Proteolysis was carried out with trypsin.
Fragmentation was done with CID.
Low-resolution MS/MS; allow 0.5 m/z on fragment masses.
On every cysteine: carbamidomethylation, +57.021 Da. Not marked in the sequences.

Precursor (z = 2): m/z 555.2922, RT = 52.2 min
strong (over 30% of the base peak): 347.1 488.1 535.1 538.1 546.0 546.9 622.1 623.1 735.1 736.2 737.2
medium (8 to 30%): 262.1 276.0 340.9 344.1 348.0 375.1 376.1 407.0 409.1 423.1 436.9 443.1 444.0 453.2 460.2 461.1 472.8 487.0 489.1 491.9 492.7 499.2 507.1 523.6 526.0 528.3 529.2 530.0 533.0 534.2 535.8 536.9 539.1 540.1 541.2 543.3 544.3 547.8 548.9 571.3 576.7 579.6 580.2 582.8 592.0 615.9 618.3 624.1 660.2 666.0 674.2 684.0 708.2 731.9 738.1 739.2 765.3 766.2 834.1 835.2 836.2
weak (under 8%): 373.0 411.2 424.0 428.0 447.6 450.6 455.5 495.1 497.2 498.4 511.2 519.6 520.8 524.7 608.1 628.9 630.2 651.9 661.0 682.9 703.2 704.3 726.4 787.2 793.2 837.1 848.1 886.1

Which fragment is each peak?
y2 +TR at 276.0 | y3 +M at 407.0 | y4 +Q at 535.1 | y5 +S at 622.1 | y6 +L at 735.1 | y8²⁺ +GL at 453.2 | b3 +FGG at 262.1 | b4 +L at 375.1 | b5 +L at 488.1 | b7 +SQ at 703.2 | a4 at 347.1 | parent-H2O²⁺ at 546.0 | b5 iso1 at 489.1 | y5 iso1 at 623.1 | y6 iso1 at 736.2

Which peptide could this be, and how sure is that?
FGGLLSQMTR, probability 99%

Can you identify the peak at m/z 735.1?
m/z 735.1, ion y6, the last 6 residues (LSQMTR), charge 1+.